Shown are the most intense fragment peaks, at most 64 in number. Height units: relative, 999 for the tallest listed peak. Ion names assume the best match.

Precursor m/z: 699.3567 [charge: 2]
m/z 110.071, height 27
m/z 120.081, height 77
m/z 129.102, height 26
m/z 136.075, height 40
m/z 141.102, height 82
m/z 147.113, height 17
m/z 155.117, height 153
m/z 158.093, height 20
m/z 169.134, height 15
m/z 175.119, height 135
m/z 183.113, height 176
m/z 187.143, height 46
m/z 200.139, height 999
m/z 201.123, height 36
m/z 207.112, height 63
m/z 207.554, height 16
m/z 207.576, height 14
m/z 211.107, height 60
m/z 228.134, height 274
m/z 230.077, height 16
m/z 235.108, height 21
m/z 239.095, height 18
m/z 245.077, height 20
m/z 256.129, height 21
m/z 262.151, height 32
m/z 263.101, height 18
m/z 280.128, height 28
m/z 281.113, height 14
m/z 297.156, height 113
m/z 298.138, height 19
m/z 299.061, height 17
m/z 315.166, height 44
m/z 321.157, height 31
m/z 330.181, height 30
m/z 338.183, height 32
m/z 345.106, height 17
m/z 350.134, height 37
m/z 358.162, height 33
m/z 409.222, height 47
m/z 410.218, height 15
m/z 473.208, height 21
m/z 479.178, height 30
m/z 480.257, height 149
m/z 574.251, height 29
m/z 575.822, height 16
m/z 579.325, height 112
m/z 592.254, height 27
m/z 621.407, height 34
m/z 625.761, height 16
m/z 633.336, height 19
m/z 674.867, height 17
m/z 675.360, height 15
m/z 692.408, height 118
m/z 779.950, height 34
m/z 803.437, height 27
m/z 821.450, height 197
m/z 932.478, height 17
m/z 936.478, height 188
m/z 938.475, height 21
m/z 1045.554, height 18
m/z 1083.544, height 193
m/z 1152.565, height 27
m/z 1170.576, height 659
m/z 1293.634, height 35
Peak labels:
* 120.081 = imm. F
* 136.075 = imm. Y
* 158.093 = y1-NH3
* 175.119 = y1
* 183.113 = int IS-H2O
* 200.139 = a2
* 201.123 = int IS
* 207.112 = int SF-CO
* 211.107 = b2-NH3
* 228.134 = b2
* 235.108 = int SF
* 245.077 = int DE
* 263.101 = int FD
* 297.156 = b3-H2O
* 298.138 = b3-NH3
* 315.166 = b3
* 321.157 = y2-NH3
* 338.183 = y2
* 350.134 = int SFD
* 358.162 = int DEL
* 409.222 = y3
* 479.178 = int SFDE
* 480.257 = y4
* 579.325 = y5
* 633.336 = y11-H2O²⁺
* 692.408 = y6
* 803.437 = y7-H2O
* 821.450 = y7
* 936.478 = y8
* 1083.544 = y9
* 1152.565 = y10-H2O
* 1170.576 = y10
Best hit: NISFDELVAAYR [very strong]
Monoisotopic mass: 1396.6987 Da
Matched intensity: 82%
Backbone bonds with an ion: 10 of 11
Precursor neutral mass: 1396.699 Da
Residues whose order the peaks leave open: N1-I2

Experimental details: Protein cleavage by trypsin. Precursors were fragmented using HCD; instrument: Q Exactive.